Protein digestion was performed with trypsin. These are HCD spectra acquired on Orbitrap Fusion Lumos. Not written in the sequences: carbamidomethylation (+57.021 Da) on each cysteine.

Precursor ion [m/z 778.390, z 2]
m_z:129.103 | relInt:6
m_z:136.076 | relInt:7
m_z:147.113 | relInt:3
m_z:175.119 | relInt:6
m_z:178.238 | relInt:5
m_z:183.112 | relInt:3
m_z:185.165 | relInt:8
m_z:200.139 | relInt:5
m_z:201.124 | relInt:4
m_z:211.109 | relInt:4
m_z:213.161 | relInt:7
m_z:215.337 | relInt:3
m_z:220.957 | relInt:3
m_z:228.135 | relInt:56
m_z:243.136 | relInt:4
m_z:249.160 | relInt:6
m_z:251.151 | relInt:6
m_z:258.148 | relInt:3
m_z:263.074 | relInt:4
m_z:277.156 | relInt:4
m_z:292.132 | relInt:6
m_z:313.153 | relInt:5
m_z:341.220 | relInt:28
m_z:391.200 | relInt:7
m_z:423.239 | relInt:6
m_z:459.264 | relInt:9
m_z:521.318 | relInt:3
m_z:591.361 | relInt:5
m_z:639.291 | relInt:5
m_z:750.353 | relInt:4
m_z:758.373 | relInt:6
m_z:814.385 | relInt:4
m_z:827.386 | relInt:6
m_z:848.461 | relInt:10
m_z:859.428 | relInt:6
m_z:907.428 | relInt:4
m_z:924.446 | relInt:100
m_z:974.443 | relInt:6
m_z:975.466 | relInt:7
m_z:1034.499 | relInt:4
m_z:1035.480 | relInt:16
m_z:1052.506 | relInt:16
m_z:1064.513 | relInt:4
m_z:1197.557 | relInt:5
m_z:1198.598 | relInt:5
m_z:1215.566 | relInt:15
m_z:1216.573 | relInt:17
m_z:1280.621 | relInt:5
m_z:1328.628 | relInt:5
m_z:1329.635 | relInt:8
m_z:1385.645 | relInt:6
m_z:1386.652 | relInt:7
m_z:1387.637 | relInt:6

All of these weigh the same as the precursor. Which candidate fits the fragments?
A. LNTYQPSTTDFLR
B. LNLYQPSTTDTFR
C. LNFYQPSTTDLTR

Best fit: B
Matched b and y ions: 3 for A, 8 for B and 5 for C.

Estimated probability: 99%
Ion assignments: [(924.446, "y8"), (228.135, "b2"), (341.220, "b3"), (1216.573, "b11-H2O"), (1052.506, "y9"), (1035.480, "y9-NH3"), (1215.566, "y10"), (136.076, "imm. Y"), (391.200, "internal NLY"), (423.239, "y3"), (175.119, "y1"), (292.132, "internal YQ"), (827.386, "y7"), (249.160, "internal LY-CO"), (1197.557, "y10-H2O"), (313.153, "internal QPS"), (200.139, "a2"), (907.428, "y8-NH3"), (211.109, "b2-NH3"), (277.156, "internal LY"), (1034.499, "y9-H2O")]